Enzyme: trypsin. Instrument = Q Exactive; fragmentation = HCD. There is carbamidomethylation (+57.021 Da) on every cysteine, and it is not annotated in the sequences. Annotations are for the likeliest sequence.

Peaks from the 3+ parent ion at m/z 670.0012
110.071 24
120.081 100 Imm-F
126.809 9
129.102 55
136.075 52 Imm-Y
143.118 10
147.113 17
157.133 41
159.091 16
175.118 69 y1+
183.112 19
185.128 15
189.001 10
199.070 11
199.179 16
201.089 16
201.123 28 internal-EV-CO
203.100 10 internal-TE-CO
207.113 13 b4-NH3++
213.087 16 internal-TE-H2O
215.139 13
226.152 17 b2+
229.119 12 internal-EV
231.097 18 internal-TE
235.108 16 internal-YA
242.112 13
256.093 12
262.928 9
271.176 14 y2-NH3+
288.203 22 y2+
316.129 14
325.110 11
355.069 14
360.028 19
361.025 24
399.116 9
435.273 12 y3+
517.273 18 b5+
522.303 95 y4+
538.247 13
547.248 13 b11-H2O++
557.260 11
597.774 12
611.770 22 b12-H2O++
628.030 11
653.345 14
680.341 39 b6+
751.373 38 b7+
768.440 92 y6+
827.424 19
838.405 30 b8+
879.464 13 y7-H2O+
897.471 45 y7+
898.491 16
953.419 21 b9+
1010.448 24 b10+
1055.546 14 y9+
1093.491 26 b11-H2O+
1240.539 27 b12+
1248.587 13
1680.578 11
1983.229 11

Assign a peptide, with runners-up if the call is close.
KPFGSYASDGTEVFSFLR
Estimated confidence: 99%

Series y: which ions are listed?
y1, y2, y3, y4, y6, y7 and y9.

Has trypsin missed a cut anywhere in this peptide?
No site was missed.